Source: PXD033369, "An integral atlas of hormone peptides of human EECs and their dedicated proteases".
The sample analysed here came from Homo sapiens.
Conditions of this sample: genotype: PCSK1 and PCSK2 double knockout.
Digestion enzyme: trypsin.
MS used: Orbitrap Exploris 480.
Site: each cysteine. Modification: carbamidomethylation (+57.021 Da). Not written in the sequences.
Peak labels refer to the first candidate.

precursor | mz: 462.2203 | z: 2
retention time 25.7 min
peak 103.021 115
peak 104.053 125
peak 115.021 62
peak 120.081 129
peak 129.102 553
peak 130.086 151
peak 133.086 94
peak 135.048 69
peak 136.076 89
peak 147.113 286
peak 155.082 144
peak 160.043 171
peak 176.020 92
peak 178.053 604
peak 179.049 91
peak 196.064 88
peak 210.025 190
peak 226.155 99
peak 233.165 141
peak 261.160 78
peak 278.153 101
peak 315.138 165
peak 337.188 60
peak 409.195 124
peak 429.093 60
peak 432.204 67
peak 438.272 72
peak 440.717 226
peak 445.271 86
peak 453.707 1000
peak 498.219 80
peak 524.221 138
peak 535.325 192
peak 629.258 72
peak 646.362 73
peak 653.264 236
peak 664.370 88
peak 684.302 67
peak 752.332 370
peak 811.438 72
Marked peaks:
- 147.113: y1
- 278.153: y2
- 409.195: y3
- 524.221: y4
- 653.264: y5
- 752.332: y6
- 129.102: y1-H2O
- 130.086: y1-NH3
- 498.219: b4-NH3
- 629.258: b5-NH3
- 315.138: b5-NH3++
- 453.707: precursor-NH3++
- 104.053: M immonium
Match: [+43.0058]-KVEDMMK [fairly confident, 90%]
Molecular formula: C37H66N10O13S2; Calculated mass: 922.4252 Da; Share of listed intensity explained: 51%; Source protein: Elongation factor 2 (EEF2, P13639); Location: 252-258; Species: Homo sapiens; Observed mass: 922.426 Da; Residues whose order the peaks leave open: none